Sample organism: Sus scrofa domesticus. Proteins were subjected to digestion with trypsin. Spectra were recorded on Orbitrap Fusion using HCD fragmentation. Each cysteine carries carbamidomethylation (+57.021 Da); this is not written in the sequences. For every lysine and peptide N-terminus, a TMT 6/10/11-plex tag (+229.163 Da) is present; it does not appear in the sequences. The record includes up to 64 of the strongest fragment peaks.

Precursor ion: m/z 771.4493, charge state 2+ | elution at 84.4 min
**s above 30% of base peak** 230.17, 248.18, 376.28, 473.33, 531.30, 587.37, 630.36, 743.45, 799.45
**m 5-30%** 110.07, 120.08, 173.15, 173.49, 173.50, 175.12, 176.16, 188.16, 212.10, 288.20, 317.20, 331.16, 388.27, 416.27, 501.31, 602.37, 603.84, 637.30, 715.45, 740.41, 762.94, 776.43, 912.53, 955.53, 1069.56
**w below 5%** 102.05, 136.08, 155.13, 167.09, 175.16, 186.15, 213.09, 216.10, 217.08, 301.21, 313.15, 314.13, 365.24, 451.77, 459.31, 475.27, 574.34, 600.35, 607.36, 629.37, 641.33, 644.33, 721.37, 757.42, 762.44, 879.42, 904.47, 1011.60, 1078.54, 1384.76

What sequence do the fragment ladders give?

Precursor record: m/z 771.4493 | charge 2+ | neutral mass 1540.884 Da.

Stepping through the y ions from the C-terminus, beginning from water plus a proton (19.018):
y1 376.28: +357.26 = K(+229.16)
y2 473.33: +97.05 = P
y3 587.37: +114.04 = N
y5 799.45: +212.08 = a gap that fits D + P (order open)
y6 912.53: +113.08 = L/I
y7 1011.60: +99.07 = V
Taking the last y ion from MH+ leaves 530.29 = unidentified residues

b ions read from the N-terminal end; the starting point is a proton (1.007):
b1 317.20: +316.19 = S with the terminal +229.16
b2 416.27: +99.07 = V
b3 531.30: +115.03 = D
b4 630.36: +99.06 = V
b5 743.45: +113.09 = L/I
b7 955.53: +212.08 = a gap that fits D + P (order open)
b8 1069.56: +114.03 = N
Going from the last b ion to the whole peptide (MH+ minus water): 454.32 = a gap that fits K(+229.16) + P (order open)

Combined: SVDVL[212.08]NPK. These steps give only the mass of each gap. Read L as L or I.

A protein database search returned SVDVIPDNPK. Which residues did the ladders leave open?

212.08 Da is PD, whose residues add up to 212.080.
The whole peptide comes to 1540.887 Da, against 1540.884 measured.

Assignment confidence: 99%
Ions assigned:
* 376.28 = y1
* 473.33 = y2
* 587.37 = y3
* 799.45 = y5
* 912.53 = y6
* 1011.60 = y7
* 317.20 = b1
* 416.27 = b2
* 531.30 = b3
* 630.36 = b4
* 743.45 = b5
* 955.53 = b7
* 1069.56 = b8
* 388.27 = a2
* 602.37 = a4
* 715.45 = a5
* 762.44 = precursor-H2O 2+
* 762.94 = precursor-NH3 2+
* 212.10 = internal NP
* 213.09 = internal PD
* 230.17 = intact tag